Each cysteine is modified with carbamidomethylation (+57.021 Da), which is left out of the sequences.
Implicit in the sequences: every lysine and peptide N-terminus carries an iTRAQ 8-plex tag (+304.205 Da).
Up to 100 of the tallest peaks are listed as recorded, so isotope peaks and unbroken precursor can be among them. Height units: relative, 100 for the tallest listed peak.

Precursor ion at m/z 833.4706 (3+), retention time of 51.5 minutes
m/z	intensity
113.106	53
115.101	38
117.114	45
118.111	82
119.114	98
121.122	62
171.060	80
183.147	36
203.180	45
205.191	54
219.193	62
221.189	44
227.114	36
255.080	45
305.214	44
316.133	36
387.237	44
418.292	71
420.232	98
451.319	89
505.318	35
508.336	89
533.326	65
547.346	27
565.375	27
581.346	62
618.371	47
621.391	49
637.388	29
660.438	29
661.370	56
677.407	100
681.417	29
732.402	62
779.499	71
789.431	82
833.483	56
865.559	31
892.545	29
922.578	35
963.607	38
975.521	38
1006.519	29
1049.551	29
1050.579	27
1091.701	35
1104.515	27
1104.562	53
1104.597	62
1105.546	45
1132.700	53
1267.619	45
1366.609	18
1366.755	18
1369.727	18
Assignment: DIQQWEYVPLGPFLGK [0.90]
PTMs: only the fixed ones
Monoisotopic mass: 2497.3831 Da
Precursor mass error: +2.8 ppm
Explained intensity: 44%
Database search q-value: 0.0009
Residues the ladder does not order: P9-L10, P12-L14
Ions assigned:
ion	m/z
y_1	451.319
y_2	508.336
y_5	865.559
y_6	922.578
y_8	1132.700
b_1	420.232
b_2	533.326
b_3	661.370
b_4	789.431
b_5	975.521
b_6	1104.562
b_7	1267.619
a_2	505.318
intact tag	305.214
reporter	113.106
reporter	115.101
reporter	117.114
reporter	118.111
reporter	119.114
reporter	121.122

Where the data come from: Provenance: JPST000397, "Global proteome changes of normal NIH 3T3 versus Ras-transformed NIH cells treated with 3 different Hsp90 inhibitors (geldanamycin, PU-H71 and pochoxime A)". The sample derives from Mus musculus. Recorded for this sample: material: cultured fibroblast cells; time: 24 h treatment; medium: DMEM with 10% fetal bovine serum; mixed in run: normal NIH-3T3 and Ras-transformed NIH-3T3 cells treated with vehicle (DMSO), geldanamycin, PU-H71 or pochoxime A. Peptides were produced with trypsin as the protease. Instrument | TripleTOF 5600.